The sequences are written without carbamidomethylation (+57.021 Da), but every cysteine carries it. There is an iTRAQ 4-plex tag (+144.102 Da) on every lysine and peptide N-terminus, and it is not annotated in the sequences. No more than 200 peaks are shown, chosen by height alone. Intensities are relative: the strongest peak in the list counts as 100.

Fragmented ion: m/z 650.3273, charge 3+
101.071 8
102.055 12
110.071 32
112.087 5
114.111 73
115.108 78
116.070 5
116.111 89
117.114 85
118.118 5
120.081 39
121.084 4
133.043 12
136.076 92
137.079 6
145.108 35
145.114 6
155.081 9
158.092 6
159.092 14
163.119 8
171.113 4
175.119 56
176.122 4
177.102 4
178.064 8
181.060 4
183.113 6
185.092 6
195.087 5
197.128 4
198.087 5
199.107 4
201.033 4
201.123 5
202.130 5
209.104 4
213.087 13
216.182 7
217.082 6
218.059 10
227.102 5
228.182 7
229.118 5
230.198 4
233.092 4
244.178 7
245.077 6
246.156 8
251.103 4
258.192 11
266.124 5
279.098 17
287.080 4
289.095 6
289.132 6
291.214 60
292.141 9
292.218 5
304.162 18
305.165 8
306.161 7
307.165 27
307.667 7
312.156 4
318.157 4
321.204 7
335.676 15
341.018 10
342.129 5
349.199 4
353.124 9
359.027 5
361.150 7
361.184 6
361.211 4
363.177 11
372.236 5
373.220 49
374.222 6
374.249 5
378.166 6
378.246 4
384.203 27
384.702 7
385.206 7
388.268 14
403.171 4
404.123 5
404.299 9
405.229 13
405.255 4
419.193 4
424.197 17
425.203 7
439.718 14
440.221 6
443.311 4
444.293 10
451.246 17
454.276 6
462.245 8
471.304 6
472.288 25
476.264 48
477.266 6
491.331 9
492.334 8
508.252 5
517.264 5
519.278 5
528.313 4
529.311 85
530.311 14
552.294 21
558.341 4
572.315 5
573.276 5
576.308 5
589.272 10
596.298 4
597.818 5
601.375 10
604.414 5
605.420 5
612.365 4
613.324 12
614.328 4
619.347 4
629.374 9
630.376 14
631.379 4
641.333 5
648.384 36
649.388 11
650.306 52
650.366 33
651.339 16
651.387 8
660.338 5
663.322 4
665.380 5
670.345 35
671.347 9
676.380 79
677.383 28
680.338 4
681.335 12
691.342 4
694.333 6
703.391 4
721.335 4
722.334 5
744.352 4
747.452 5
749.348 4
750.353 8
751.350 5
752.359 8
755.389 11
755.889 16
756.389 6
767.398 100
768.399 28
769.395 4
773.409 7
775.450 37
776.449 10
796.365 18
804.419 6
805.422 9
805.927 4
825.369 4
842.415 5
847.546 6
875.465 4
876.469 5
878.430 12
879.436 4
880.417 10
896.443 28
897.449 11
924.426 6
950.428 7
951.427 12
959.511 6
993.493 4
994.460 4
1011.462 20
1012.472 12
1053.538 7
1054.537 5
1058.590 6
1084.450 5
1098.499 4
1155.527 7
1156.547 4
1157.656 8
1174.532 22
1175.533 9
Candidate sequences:
1) IDVGFVYDEPGHAVMR (confident, 99%)
Theoretical neutral mass: 1947.9635 Da; Explained intensity: 63%; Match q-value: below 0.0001; Source protein: Myoferlin (Myof, Q69ZN7); Residues: 282-297; Organism: Mus musculus; Order taken from the database: none
Assignments:
| m/z | ion |
|---|---|
| 102.055 | imm(E) |
| 110.071 | imm(H) |
| 112.087 | imm(R-NH3) |
| 114.111 | tag reporter |
| 115.108 | tag reporter |
| 116.111 | tag reporter |
| 117.114 | tag reporter |
| 118.118 | tag reporter M+1 |
| 120.081 | imm(F) |
| 121.084 | imm(F) M+1 |
| 136.076 | imm(Y) |
| 137.079 | imm(Y) M+1 |
| 145.108 | tag ion |
| 155.081 | internal PG |
| 158.092 | y1-NH3+ |
| 171.113 | internal AV |
| 175.119 | y1+ |
| 176.122 | y1+ M+1 |
| 195.087 | internal GH |
| 199.107 | internal EP-CO |
| 209.104 | internal HA |
| 217.082 | internal DE-CO |
| 227.102 | internal EP |
| 230.198 | a1+ |
| 245.077 | internal DE |
| 251.103 | internal YD-CO |
| 258.192 | b1+ |
| 266.124 | internal GHA |
| 279.098 | internal YD |
| 289.132 | y2-NH3+ |
| 292.141 | internal PGH |
| 306.161 | y2+ |
| 307.165 | y5++ |
| 307.667 | y5++ M+1 |
| 335.676 | y6++ |
| 342.129 | internal DEP |
| 363.177 | internal PGHA |
| 373.220 | b2+ |
| 374.222 | b2+ M+1 |
| 378.166 | internal VYD |
| 384.203 | y7++ |
| 384.702 | y7++ M+1 |
| 385.206 | y7++ M+2 |
| 405.229 | y3+ |
| 419.193 | internal DVGF |
| 439.718 | y8-H2O++ |
| 440.221 | y8-H2O++ M+1 |
| 444.293 | a3+ |
| 454.276 | b3-H2O+ |
| 462.245 | internal PGHAV |
| 472.288 | b3+ |
| 476.264 | y4+ |
| 477.266 | y4+ M+1 |
| 529.311 | b4+ |
| 530.311 | b4+ M+1 |
| 596.298 | y5-NH3+ |
| 613.324 | y5+ |
| 614.328 | y5+ M+1 |
| 648.384 | a5+ |
| 649.388 | a5+ M+1 |
| 670.345 | y6+ |
| 671.347 | y6+ M+1 |
| 676.380 | b5+ |
| 677.383 | b5+ M+1 |
| 747.452 | a6+ |
| 767.398 | y7+ |
| 768.399 | y7+ M+1 |
| 775.450 | b6+ |
| 776.449 | b6+ M+1 |
| 878.430 | y8-H2O+ |
| 879.436 | y8-H2O+ M+1 |
| 896.443 | y8+ |
| 897.449 | y8+ M+1 |
| 1011.462 | y9+ |
| 1012.472 | y9+ M+1 |
| 1053.538 | b8+ |
| 1054.537 | b8+ M+1 |
| 1174.532 | y10+ |
| 1175.533 | y10+ M+1 |

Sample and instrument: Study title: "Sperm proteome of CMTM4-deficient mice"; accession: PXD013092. The sample originates from Mus musculus. The sample: material: sperm; itraq mix: Cmtm4 knockout and wild type. Proteolysis: trypsin. Mass spectrometer used: Q Exactive.